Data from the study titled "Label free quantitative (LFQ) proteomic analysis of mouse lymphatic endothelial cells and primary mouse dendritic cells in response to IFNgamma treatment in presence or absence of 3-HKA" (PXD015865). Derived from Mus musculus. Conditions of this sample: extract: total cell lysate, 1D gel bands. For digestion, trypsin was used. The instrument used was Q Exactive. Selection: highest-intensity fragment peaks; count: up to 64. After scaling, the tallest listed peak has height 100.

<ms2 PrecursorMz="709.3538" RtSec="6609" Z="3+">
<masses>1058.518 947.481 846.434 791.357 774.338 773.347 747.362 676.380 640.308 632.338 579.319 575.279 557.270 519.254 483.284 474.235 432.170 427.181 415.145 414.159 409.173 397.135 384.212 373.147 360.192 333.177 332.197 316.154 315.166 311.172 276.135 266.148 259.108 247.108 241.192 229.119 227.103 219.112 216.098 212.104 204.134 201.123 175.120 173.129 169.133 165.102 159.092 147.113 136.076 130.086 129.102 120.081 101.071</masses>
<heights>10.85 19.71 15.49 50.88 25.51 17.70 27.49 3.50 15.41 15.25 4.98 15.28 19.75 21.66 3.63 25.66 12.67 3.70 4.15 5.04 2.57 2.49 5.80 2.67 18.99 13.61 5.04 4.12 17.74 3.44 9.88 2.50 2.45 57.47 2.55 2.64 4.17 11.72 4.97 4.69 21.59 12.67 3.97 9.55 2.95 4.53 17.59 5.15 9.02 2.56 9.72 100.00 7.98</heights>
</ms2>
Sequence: [Delta:H(2)C(2)]-YGINTTDIFQTVDLWEGK
Confidence in the match: probable, 90%
Modified residues: an acetaldehyde adduct on the N-terminus
Calculated mass: 2125.0368 Da
Mass error: +1.3 ppm
Cleavages seen: 13 of 17
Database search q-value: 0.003
Measured neutral mass: 2125.040 Da
Annotation: Q immonium 101.071, F immonium 120.081, y1-H2O 129.102, y1-NH3 130.086, Y immonium 136.076, y1 147.113, W immonium 159.092, internal TV-CO 173.129, internal TV 201.123, y2 204.134, internal NT 216.098, a2 219.112, internal DI 229.119, b2 247.108, internal FQ 276.135, y3-H2O 315.166, y3-NH3 316.154, a3 332.197, y3 333.177, b3 360.192, internal WEG 373.147, internal NTTD 432.170, b4 474.235, y4 519.254, b5-H2O 557.270, b5 575.279, y5 632.338, y6 747.362, b7-H2O 773.347, b7-NH3 774.338, b7 791.357, y7 846.434, y8 947.481, y9-NH3 1058.518